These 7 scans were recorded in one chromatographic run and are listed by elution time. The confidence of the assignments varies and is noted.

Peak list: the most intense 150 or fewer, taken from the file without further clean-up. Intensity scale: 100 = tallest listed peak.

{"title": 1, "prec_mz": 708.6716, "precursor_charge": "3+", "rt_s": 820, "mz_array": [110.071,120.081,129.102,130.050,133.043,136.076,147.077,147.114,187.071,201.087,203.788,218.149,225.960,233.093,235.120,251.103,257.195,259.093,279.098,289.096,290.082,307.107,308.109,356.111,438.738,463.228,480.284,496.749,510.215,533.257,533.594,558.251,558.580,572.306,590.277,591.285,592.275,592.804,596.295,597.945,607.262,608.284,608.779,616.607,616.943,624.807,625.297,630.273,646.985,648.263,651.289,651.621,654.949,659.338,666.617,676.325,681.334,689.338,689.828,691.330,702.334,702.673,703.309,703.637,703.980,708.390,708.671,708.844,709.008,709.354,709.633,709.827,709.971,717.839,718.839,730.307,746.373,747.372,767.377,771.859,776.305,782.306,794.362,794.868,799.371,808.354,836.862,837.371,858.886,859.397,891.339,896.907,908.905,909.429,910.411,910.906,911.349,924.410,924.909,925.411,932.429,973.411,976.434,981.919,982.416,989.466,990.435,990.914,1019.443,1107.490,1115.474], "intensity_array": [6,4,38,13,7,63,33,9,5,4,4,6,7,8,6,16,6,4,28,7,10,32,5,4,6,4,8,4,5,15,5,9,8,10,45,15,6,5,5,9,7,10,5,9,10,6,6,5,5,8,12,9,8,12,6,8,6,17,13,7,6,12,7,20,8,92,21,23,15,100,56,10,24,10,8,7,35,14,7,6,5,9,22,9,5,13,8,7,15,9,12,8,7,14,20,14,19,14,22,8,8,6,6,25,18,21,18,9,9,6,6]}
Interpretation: KKPFM(ox)LDEEGGEGVGGEEAK picked at isotope +1
Posterior probability: 95%
PTMs: oxidation on M5
Interpreted peaks:
- 147.114: y1
- 218.149: y2
- 533.257: y5
- 590.277: y6
- 689.338: y7
- 746.373: y8
- 932.429: y10
- 989.466: y11
- 257.195: b2
- 129.102: b2 2+
- 438.738: b7 2+
- 596.295: b10 2+
- 624.807: b11 2+
- 717.839: b13 2+
- 767.377: b14 2+
- 924.909: y18-H2O 2+
- 702.334: prec-H2O 3+
- 702.673: prec-NH3 3+
- 120.081: imm. F
- 591.285: y6 M+1
- 747.372: y8 M+1
- 925.411: y18-H2O 2+ M+1

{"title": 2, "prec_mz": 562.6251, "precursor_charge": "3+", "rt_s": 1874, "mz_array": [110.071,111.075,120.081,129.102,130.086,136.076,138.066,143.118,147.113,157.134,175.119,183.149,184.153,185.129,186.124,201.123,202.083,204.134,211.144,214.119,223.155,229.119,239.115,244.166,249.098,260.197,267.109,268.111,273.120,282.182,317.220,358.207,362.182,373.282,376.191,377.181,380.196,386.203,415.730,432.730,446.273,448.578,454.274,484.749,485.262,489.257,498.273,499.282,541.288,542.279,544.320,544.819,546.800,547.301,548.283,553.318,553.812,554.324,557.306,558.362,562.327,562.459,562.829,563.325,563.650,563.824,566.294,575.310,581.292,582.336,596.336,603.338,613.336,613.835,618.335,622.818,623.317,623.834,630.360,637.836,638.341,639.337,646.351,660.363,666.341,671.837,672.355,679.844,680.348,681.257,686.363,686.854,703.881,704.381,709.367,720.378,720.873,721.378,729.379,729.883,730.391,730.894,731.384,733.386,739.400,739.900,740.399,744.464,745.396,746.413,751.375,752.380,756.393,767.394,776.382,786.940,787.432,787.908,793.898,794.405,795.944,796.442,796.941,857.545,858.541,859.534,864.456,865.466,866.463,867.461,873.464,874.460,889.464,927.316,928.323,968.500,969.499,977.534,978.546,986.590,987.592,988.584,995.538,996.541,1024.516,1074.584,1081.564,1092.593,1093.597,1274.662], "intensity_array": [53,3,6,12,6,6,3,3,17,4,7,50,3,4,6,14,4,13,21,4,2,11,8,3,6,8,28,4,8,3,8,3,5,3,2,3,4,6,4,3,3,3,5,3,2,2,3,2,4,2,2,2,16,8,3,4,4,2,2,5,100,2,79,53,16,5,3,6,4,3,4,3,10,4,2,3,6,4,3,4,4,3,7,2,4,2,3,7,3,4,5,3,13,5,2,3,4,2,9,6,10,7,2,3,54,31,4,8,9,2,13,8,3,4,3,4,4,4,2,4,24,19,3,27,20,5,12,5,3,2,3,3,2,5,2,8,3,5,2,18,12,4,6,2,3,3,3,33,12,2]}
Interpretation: VEVNYLSNHNDIIR
Posterior probability: 85%
PTMs: none | Error: +0.1 ppm | Termini: one end was not made by the enzyme
Interpreted peaks:
- 175.119: y1
- 630.360: y5
- 968.500: y8
- 484.749: y8 2+
- 1081.564: y9
- 541.288: y9 2+
- 622.818: y10 2+
- 679.844: y11 2+
- 729.379: y12 2+
- 793.898: y13 2+
- 229.119: b2
- 756.393: b13 2+
- 613.336: y5-NH3
- 720.378: y12-H2O 2+
- 720.873: y12-NH3 2+
- 201.123: a2
- 110.071: imm. H
- 136.076: imm. Y
- 111.075: imm. H M+1
- 680.348: y11 2+ M+1
- 721.378: y12-NH3 2+ M+1
- 729.883: y12 2+ M+1
- 730.391: y12 2+ M+2
- 730.894: y12 2+ M+3
- 794.405: y13 2+ M+1
- 969.499: y8 M+1

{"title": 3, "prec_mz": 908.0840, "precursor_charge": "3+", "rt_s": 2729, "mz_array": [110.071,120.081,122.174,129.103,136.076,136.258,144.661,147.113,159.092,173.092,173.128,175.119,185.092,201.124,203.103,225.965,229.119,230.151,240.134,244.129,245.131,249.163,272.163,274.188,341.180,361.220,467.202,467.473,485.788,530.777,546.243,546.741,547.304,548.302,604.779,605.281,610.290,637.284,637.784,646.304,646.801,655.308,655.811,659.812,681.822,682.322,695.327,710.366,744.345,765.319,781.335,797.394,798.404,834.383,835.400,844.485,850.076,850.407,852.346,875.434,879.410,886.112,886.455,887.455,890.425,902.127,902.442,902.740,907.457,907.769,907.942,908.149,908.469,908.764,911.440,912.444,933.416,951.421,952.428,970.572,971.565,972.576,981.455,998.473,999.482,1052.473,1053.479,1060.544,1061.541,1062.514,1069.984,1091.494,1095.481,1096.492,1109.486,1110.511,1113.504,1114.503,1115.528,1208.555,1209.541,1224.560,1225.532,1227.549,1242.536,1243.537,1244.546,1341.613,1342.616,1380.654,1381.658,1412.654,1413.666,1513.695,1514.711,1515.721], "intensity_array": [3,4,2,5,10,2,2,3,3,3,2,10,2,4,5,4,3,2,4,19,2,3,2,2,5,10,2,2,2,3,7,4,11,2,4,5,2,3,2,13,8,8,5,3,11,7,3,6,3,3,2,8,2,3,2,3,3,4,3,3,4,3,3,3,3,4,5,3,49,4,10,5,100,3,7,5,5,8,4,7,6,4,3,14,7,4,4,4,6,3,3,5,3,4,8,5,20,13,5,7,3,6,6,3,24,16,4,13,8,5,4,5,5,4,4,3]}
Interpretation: YGSGSGQQSVTGVTAVEDSNSYWSVR picked at isotope +1
Posterior probability: 99%
PTMs: none
Interpreted peaks:
- 175.119: y1
- 274.188: y2
- 361.220: y3
- 547.304: y4
- 710.366: y5
- 797.394: y6
- 911.440: y7
- 998.473: y8
- 1113.504: y9
- 1242.536: y10
- 1341.613: y11
- 1412.654: y12
- 1513.695: y13
- 835.400: y15 2+
- 765.319: b8
- 852.346: b9
- 951.421: b10
- 1052.473: b11
- 1109.486: b12
- 1208.555: b13
- 1380.654: b15
- 981.455: y8-NH3
- 1095.481: y9-H2O
- 1096.492: y9-NH3
- 1225.532: y10-NH3
- 933.416: b10-H2O
- 1091.494: b12-H2O
- 173.092: TA internal
- 173.128: VT-CO internal
- 201.124: VT internal
- 229.119: VE internal
- 272.163: VTA internal
- 136.076: imm. Y
- 159.092: imm. W
- 548.302: y4 M+1
- 798.404: y6 M+1
- 912.444: y7 M+1
- 952.428: b10 M+1
- 999.482: y8 M+1
- 1053.479: b11 M+1
- 1114.503: y9 M+1
- 1243.537: y10 M+1
- 1244.546: y10 M+2
- 1342.616: y11 M+1
- 1381.658: b15 M+1
- 1413.666: y12 M+1
- 1514.711: y13 M+1
- 1515.721: y13 M+2

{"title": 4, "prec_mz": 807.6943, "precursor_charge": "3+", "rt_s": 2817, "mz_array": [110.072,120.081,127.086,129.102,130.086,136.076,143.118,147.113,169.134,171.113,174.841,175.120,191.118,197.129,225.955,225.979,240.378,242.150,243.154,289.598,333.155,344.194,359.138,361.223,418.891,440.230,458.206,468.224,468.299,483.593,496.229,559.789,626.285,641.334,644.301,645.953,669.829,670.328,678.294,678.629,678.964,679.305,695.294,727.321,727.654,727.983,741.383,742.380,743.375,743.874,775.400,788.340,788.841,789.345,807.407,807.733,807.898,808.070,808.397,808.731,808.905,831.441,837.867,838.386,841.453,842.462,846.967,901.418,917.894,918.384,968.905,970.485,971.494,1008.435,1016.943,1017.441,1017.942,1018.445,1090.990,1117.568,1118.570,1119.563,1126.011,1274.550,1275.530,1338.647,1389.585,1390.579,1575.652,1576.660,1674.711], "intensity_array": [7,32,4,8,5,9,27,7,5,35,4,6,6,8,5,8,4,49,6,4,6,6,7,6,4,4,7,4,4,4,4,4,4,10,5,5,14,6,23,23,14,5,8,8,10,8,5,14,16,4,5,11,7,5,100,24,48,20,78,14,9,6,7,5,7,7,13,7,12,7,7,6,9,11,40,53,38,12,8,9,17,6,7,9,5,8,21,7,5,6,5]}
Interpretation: GIAFPTC(cam)VSVN(deam)NC(cam)VC(cam)HC(cam)SPLK
Posterior probability: 60%
Other possibilities: GIAFPTC(cam)VSVNN(deam)C(cam)VC(cam)HC(cam)SPLK, 35%
Interpreted peaks, assuming the first:
- 147.113: y1
- 741.383: y6
- 901.418: y7
- 1274.550: y10
- 1389.585: y11
- 695.294: y11 2+
- 1575.652: y13
- 788.340: y13 2+
- 1674.711: y14
- 837.867: y14 2+
- 917.894: y15 2+
- 1016.943: y17 2+
- 727.321: y18 3+
- 1126.011: y19 2+
- 171.113: b2
- 242.150: b3
- 129.102: y1-H2O
- 130.086: y1-NH3
- 1008.435: y17-NH3 2+
- 143.118: a2
- 359.138: PTC(cam) internal
- 458.206: PTC(cam)V internal
- 110.072: imm. H
- 120.081: imm. F
- 243.154: b3 M+1
- 727.654: y18 3+ M+1
- 727.983: y18 3+ M+2
- 788.841: y13 2+ M+1
- 789.345: y13 2+ M+2
- 1017.441: y17 2+ M+1
- 1017.942: y17 2+ M+2
- 1018.445: y17 2+ M+3
- 1390.579: y11 M+1
- 1576.660: y13 M+1

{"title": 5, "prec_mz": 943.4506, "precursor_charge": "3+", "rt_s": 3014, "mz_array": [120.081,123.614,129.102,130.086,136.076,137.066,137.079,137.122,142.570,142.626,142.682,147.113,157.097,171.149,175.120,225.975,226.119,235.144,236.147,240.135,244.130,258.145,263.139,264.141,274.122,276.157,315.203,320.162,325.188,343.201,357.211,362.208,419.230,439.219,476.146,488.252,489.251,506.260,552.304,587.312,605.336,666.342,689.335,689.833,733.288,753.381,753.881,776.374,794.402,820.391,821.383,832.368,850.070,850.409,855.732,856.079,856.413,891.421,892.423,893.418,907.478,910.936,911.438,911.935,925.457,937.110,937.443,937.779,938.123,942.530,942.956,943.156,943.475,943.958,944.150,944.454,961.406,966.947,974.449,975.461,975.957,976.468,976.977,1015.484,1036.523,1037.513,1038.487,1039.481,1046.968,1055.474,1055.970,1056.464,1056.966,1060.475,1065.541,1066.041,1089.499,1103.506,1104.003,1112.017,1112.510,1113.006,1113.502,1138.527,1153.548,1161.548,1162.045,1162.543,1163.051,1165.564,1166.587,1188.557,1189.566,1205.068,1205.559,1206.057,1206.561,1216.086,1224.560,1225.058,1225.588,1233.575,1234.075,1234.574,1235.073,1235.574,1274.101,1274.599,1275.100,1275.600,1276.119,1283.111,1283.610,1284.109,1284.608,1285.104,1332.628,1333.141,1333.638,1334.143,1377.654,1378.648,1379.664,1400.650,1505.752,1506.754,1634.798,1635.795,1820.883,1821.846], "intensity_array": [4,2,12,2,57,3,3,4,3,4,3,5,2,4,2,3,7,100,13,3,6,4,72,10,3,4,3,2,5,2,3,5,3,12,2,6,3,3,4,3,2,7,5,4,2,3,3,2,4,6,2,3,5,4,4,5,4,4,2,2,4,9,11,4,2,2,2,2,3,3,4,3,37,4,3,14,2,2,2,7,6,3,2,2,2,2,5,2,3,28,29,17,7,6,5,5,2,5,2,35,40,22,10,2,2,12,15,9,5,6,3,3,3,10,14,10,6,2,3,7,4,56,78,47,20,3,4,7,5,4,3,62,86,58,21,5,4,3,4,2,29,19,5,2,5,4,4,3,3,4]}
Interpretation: YVVGSVLC(cam)EGEEKPDEELQNLYEK picked at isotope +1
Posterior probability: 99%
PTMs: carbamidomethylation on C8 | From protein: Testis expressed 264, ER-phagy receptor a (TEX264, A0A2U9BH41)
Interpreted peaks:
- 147.113: y1
- 276.157: y2
- 439.219: y3
- 552.304: y4
- 666.342: y5
- 794.402: y6
- 907.478: y7
- 1036.523: y8
- 1165.564: y9
- 1377.654: y11
- 689.335: y11 2+
- 1505.752: y12
- 753.381: y12 2+
- 1634.798: y13
- 1820.883: y15
- 910.936: y15 2+
- 975.461: y16 2+
- 1055.474: y17 2+
- 1112.017: y18 2+
- 1161.548: y19 2+
- 1205.068: y20 2+
- 1233.575: y21 2+
- 1283.111: y22 2+
- 1332.628: y23 2+
- 263.139: b2
- 362.208: b3
- 419.230: b4
- 506.260: b5
- 605.336: b6
- 1138.527: b20 2+
- 129.102: y1-H2O
- 130.086: y1-NH3
- 258.145: y2-H2O
- 1046.968: y17-NH3 2+
- 1103.506: y18-NH3 2+
- 1224.560: y21-H2O 2+
- 1225.058: y21-NH3 2+
- 1274.101: y22-H2O 2+
- 1274.599: y22-NH3 2+
- 488.252: b5-H2O
- 587.312: b6-H2O
- 235.144: a2
- 937.110: prec-H2O 3+
- 157.097: VG internal
- 226.119: VGS-H2O internal
- 244.130: VGS internal
- 274.122: LC(cam) internal
- 343.201: VVGS internal
- 357.211: GSVL internal
- 476.146: C(cam)EGE internal
- 136.076: imm. Y
- 137.079: imm. Y M+1
- 236.147: a2 M+1
- 264.141: b2 M+1
- 489.251: b5-H2O M+1
- 689.833: y11 2+ M+1
- 753.881: y12 2+ M+1
- 911.438: y15 2+ M+1
- 911.935: y15 2+ M+2
- 937.443: prec-H2O 3+ M+1
- 937.779: prec-H2O 3+ M+2
- 975.957: y16 2+ M+1
- 1055.970: y17 2+ M+1
- 1056.464: y17 2+ M+2
- 1056.966: y17 2+ M+3
- 1104.003: y18-NH3 2+ M+1
- 1112.510: y18 2+ M+1
- 1113.006: y18 2+ M+2
- 1113.502: y18 2+ M+3
- 1162.045: y19 2+ M+1
- 1162.543: y19 2+ M+2
- 1163.051: y19 2+ M+3
- 1234.075: y21 2+ M+1
- 1234.574: y21 2+ M+2
- 1235.073: y21 2+ M+3
- 1275.100: y22-NH3 2+ M+1
- 1275.600: y22-NH3 2+ M+2
- 1283.610: y22 2+ M+1
- 1284.109: y22 2+ M+2
- 1284.608: y22 2+ M+3
- 1333.141: y23 2+ M+1
- 1333.638: y23 2+ M+2
- 1334.143: y23 2+ M+3
- 1378.648: y11 M+1
- 1506.754: y12 M+1
- 1635.795: y13 M+1

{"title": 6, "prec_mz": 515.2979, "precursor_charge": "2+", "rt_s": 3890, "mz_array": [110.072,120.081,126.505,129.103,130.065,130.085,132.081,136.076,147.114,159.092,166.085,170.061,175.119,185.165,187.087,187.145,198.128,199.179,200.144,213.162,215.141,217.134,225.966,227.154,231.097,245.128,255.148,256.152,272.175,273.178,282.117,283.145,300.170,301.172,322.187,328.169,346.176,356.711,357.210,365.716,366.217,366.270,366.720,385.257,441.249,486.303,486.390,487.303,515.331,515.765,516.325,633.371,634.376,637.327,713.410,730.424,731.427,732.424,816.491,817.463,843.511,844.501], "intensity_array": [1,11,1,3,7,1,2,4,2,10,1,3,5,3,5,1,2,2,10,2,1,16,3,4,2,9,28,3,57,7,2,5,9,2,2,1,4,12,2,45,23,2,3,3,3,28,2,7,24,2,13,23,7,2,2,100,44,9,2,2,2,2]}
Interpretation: WLPFTIPR
Posterior probability: 99%
PTMs: none | Error: +0.5 ppm
Interpreted peaks:
- 175.119: y1
- 272.175: y2
- 385.257: y3
- 486.303: y4
- 633.371: y5
- 730.424: y6
- 365.716: y6 2+
- 843.511: y7
- 300.170: b2
- 255.148: y2-NH3
- 356.711: y6-H2O 2+
- 217.134: PF-CO internal
- 245.128: PF internal
- 328.169: PFT-H2O internal
- 346.176: PFT internal
- 120.081: imm. F
- 159.092: imm. W
- 256.152: y2-NH3 M+1
- 273.178: y2 M+1
- 301.172: b2 M+1
- 357.210: y6-H2O 2+ M+1
- 366.217: y6 2+ M+1
- 366.720: y6 2+ M+2
- 487.303: y4 M+1
- 634.376: y5 M+1
- 731.427: y6 M+1
- 732.424: y6 M+2

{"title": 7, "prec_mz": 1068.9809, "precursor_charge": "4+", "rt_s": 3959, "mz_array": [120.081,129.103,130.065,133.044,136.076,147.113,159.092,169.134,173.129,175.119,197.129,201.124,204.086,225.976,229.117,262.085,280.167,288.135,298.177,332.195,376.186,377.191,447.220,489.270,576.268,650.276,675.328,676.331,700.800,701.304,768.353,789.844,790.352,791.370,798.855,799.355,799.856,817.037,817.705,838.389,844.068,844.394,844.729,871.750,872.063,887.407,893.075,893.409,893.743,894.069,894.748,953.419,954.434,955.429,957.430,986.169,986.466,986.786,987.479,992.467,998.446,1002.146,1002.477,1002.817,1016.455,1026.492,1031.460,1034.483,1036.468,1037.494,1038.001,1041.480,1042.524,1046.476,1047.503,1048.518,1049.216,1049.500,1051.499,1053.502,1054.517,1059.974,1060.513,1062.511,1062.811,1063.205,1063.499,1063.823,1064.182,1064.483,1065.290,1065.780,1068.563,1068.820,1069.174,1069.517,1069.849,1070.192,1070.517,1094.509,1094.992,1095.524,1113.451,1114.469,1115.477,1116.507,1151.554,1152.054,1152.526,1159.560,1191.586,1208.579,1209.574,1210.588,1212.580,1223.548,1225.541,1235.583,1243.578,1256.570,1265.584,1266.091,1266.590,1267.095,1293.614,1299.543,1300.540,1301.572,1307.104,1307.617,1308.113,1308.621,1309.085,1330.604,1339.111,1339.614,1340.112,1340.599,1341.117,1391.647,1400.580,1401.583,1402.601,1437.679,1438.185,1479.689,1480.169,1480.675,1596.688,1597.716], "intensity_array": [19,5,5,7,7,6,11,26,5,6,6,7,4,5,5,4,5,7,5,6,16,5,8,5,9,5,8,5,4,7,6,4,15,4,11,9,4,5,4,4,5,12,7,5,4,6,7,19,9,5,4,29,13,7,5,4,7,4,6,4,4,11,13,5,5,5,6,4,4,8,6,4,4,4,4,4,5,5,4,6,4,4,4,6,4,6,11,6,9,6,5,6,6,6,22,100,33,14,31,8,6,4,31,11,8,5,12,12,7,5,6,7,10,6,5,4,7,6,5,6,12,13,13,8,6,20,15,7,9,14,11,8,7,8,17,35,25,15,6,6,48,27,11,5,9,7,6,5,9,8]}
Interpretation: LDFLQMGMQLNYQHHW(diox)IIDNM(ox)PVTWC(cam)YDVEDGQK
Posterior probability: 80%
Interpreted peaks:
- 147.113: y1
- 332.195: y3
- 447.220: y4
- 576.268: y5
- 675.328: y6
- 790.352: y7
- 953.419: y8
- 1113.451: y9
- 1299.543: y10
- 650.276: y10 2+
- 1400.580: y11
- 700.800: y11 2+
- 1596.688: y13
- 798.855: y13 2+
- 229.117: b2
- 376.186: b3
- 489.270: b4
- 1064.483: b9
- 1094.509: b17 2+
- 1208.579: b19 2+
- 1265.584: b20 2+
- 844.068: b20 3+
- 1339.111: b21 2+
- 893.075: b21 3+
- 129.103: y1-H2O
- 789.844: y13-H2O 2+
- 1046.476: b9-H2O
- 1159.560: b10-H2O
- 1437.679: b12-NH3
- 1256.570: b20-H2O 2+
- 1330.604: b21-NH3 2+
- 201.124: a2
- 169.134: PV-CO internal
- 197.129: PV internal
- 262.085: NM(ox) internal
- 280.167: PVT-H2O internal
- 288.135: TW internal
- 298.177: PVT internal
- 120.081: imm. F
- 133.044: imm. C(cam)
- 136.076: imm. Y
- 159.092: imm. W
- 377.191: b3 M+1
- 676.331: y6 M+1
- 799.355: y13 2+ M+1
- 799.856: y13 2+ M+2
- 893.409: b21 3+ M+1
- 893.743: b21 3+ M+2
- 1266.091: b20 2+ M+1
- 1266.590: b20 2+ M+2
- 1267.095: b20 2+ M+3
- 1300.540: y10 M+1
- 1339.614: b21 2+ M+1
- 1340.112: b21 2+ M+2
- 1401.583: y11 M+1

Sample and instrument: The sample originates from Scophthalmus maximus. Turbot were injected intraperitoneally with PBS, live Edwardsiella piscicida EIB202, or inactivated EIB202 to test how immune stimulation changes the liver lipid droplet proteome. Liver lipid droplets were isolated 48 hours after injection and analysed by label-free quantitative proteomics. Sample conditions: material: liver lipid droplets; time: 48 hours post-injection; treatment: PBS injection (control). Digest: trypsin. MS instrument: Q Exactive HF | fragmentation: HCD.